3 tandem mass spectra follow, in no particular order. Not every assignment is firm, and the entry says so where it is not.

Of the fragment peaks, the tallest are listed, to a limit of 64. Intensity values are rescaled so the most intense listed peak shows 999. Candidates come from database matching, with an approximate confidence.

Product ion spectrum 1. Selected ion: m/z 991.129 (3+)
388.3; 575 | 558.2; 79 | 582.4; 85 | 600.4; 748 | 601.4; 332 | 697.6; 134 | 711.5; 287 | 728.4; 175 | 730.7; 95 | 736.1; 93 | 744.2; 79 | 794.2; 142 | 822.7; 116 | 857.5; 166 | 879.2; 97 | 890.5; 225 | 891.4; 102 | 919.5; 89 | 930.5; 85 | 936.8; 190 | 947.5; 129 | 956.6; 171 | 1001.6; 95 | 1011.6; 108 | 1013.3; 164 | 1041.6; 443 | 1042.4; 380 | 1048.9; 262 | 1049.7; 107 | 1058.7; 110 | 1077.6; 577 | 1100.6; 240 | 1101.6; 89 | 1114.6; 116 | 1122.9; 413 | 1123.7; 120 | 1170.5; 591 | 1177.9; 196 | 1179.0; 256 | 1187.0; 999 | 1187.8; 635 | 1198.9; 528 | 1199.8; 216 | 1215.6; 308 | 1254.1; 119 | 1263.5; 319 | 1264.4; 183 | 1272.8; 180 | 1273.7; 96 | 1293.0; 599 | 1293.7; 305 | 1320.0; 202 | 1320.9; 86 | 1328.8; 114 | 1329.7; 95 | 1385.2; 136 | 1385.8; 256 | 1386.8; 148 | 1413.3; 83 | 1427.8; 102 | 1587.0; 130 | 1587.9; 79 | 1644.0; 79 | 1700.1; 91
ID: FGELEGWAPSHYLVLD[Carbamidomethyl]ENEQPDPSGK - possible; else FGELEGWAPSH[Carbamidomethyl]YLVLDENEQPDPSGK - unlikely
Matched peaks, assuming the first:
ion	m/z
y4	388.3
b5-H2O	558.2
y6-H2O	582.4
y6	600.4
y6 13C	601.4
y7-NH3	711.5
y7	728.4
b13 2+	744.2
b14 2+	794.2
y8	857.5
b8	890.5
b8 13C	891.4
b16 2+	936.8
y18 2+	1041.6
y10	1100.6
y10 13C	1101.6
b19 2+	1122.9
y20 2+	1170.5
b20 2+	1187.0
y21 2+	1198.9
y22-H2O 2+	1254.1
y22 2+	1263.5
b22 2+	1293.0
y23 2+	1320.0
y12	1385.8
y12 13C	1386.8
b14	1587.0
b14 13C	1587.9
b15	1700.1

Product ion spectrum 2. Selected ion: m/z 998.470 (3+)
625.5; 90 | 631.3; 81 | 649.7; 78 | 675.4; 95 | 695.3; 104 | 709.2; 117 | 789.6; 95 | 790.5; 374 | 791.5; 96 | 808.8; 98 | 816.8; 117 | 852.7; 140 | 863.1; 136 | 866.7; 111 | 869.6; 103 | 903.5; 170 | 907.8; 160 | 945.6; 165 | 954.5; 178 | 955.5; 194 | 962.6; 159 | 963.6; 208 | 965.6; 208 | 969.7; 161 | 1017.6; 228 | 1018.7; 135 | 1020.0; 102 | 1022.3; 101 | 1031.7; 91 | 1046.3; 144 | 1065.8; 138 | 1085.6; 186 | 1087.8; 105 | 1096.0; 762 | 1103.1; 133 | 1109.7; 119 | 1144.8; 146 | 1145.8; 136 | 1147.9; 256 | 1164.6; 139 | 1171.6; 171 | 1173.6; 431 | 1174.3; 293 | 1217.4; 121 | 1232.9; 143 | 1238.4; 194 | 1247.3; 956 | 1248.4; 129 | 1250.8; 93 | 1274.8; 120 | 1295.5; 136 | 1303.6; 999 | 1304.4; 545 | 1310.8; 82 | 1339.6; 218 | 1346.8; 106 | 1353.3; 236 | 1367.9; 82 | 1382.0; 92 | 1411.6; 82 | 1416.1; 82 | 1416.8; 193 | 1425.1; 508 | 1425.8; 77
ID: [Acetyl]-SC[Carbamidomethyl]VLFNC[Carbamidomethyl]AALASQIAAEQNLDNDEGLK - unlikely
Matched peaks:
ion	m/z
b5-H2O	631.3
y6	675.4
y13 2+	709.2
b14 2+	789.6
y7	790.5
y7 13C	791.5
y8	903.5
y9	1017.6
y9 13C	1018.7
b19 2+	1046.3
b22 2+	1217.4
b23 2+ or y11	1274.8
y24 2+	1303.6
b25 2+	1367.9
y13	1416.8

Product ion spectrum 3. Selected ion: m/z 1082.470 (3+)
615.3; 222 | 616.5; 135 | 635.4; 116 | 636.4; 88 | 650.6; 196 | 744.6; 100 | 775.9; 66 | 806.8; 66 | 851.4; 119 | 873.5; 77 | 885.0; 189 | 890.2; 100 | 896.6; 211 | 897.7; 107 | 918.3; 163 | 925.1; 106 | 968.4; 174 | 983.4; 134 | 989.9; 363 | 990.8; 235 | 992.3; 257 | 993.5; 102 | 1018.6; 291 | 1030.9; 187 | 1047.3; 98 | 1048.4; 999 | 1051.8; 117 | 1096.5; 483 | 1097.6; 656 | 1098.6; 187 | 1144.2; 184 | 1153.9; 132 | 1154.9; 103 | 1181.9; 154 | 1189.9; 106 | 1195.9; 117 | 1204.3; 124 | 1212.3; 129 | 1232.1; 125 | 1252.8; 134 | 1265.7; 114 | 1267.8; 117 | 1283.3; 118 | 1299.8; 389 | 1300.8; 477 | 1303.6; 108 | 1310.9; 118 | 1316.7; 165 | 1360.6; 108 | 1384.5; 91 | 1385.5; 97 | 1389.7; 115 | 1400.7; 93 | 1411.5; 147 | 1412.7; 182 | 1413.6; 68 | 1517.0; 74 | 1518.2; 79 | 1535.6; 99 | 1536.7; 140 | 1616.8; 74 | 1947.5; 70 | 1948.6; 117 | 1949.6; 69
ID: [Carbamidomethyl]-YEEPEYDIPAFGFDSEPELSEEPVEDR - unlikely; else YEEPE[Carbamidomethyl]YDIPAFGFDSEPELSEEPVEDR - unlikely
Matched peaks, assuming the first:
ion	m/z
y5	615.3
y11 2+	650.6
y6	744.6
y14-H2O 2+	806.8
y7	873.5
y16 2+	918.3
b7	983.4
b8	1096.5
y21 2+	1189.9
y11	1299.8
y24 2+	1384.5

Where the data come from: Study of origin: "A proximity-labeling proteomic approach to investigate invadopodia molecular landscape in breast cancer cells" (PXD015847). The sample derives from Homo sapiens. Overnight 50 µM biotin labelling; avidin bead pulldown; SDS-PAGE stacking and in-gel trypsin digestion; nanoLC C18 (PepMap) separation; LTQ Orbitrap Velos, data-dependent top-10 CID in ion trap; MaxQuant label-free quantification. The digesting enzyme was trypsin. Note that the instrument was LTQ Orbitrap Velos. MS2 resolution: low (0.5 m/z tolerance).